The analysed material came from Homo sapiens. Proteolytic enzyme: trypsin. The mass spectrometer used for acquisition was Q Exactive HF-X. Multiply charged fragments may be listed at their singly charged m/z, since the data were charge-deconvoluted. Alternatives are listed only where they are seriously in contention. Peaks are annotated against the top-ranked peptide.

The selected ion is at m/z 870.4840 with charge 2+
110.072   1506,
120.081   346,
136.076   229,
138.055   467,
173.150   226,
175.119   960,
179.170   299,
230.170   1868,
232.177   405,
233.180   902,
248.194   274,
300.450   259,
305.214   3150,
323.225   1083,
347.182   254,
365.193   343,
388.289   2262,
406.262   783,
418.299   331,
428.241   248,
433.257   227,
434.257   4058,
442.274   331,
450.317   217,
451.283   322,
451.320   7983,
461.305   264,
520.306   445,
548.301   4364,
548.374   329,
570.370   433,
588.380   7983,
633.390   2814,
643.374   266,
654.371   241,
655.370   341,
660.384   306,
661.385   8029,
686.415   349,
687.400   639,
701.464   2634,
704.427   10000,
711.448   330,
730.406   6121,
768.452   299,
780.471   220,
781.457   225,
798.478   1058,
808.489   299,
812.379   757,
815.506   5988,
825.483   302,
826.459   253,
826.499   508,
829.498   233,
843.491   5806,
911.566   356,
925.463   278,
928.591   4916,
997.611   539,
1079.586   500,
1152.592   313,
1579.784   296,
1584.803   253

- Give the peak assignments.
  y_1+ +K[TMTpro]: 451.320
y_2+ +H: 588.380
y_3+ +L: 701.464
y_4+ +N: 815.506
y_5+ +L: 928.591
y_6+ +C[Trioxidation]: 1079.586
b_1+ +[TMTpro]-E: 434.257
b_2+ +N: 548.301
b_3+ +L: 661.385
b_4+ +C[Trioxidation]: 812.379
b_5+ +L: 925.463
b_7+ +NL: 1152.592
y_2-H2O+: 570.370
y_4-NH3+: 798.478
y_5-NH3+: 911.566
b_3-H2O+: 643.374
a_1+: 406.262
a_2+: 520.306
a_3+: 633.390
int(NLH): 365.193
H immonium: 110.072
intact tag: 305.214

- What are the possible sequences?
  [TMTpro]-ENLC[Trioxidation]LNLHK[TMTpro] [90%]